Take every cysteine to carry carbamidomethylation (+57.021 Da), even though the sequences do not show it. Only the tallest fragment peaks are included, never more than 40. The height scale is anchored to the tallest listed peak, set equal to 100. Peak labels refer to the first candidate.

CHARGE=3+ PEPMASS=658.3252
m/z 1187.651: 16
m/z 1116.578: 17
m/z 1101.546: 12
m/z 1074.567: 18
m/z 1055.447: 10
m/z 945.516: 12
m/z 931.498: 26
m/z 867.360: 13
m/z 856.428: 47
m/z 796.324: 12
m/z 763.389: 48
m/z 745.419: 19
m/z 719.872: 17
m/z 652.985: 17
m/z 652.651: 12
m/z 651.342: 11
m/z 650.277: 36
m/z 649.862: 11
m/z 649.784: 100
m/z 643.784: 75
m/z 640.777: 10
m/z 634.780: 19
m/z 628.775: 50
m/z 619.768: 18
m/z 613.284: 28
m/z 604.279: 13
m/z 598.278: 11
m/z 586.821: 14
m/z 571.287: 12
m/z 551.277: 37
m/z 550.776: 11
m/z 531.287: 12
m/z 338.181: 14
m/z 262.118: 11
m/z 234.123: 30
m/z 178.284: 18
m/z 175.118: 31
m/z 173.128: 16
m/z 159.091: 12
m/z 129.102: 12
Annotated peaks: 175.12 (y1 +R), 586.82 (y10++), 651.34 (y11++ +E), 719.87 (y12++ +H), 763.39 (y13++ +S), 856.43 (y14++ +W), 571.29 (y14+++), 262.12 (b2 +NF), 234.12 (a2), 652.65 (precursor-NH3+++), 159.09 (immonium W), 652.99 (precursor-NH3+++ isotope)
Best candidate: NFWSHETRLPSNTLDR [fairly high, 90%]
Modifications: none
Molecular formula: C86H129N27O27
Calculated mass: 1971.9551 Da
Cleavages seen: 6 of 15
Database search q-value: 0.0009
From protein: DNA-dependent protein kinase catalytic subunit (PRKDC, P78527)
Position in protein: 2523-2538
Protein's organism: Homo sapiens
Stretches of unproven order: N1-F2, T7-D15

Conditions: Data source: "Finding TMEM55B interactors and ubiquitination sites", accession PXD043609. Sample from Homo sapiens. The enzyme used for digestion was trypsin. For these measurements the instrument was Orbitrap Fusion Lumos and fragmentation was done by HCD.